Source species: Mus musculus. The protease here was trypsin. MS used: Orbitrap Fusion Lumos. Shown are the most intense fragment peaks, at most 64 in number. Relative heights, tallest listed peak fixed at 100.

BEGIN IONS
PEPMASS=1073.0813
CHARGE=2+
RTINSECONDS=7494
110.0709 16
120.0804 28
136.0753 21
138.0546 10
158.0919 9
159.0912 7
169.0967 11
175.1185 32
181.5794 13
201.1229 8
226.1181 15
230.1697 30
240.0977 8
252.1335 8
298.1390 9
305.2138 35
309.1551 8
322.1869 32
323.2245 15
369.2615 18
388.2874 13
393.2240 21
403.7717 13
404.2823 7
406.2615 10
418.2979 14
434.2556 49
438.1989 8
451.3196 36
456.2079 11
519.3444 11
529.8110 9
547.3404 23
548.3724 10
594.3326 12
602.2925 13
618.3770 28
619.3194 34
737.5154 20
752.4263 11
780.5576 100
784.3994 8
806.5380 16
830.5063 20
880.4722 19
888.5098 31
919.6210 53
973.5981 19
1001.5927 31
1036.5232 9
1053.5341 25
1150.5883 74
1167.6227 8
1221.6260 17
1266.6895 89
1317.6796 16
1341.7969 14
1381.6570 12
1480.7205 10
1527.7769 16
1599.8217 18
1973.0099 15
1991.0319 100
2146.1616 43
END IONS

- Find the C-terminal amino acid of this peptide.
  R (arginine).

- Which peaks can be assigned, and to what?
  175.1185  y1 +R
322.1869  y2 +F
619.3194  y5 +PAE
1527.7769  y13
434.2556  b1 +(+304.21)-E
547.3404  b2 +I
618.3770  b3 +A
880.4722  b5 +FD
1167.6227  b8 +SSL
1266.6895  b9 +V
158.0919  y1-NH3
602.2925  y5-NH3
1036.5232  b7-H2O
406.2615  a1
519.3444  a2
298.1390  int PAE
120.0804  imm F
305.2138  cleaved tag

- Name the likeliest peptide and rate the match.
  1) (+304.21)-EIAFDSSLVFIPAEFR [secure, 99%]

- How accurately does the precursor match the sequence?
  Computed m/z 1073.0812, giving +0.1 ppm error.

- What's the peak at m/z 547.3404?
  mz=547.3404; ion=b2; description=the first 2 residues (EI), charge 1+

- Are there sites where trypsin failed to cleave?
  None present.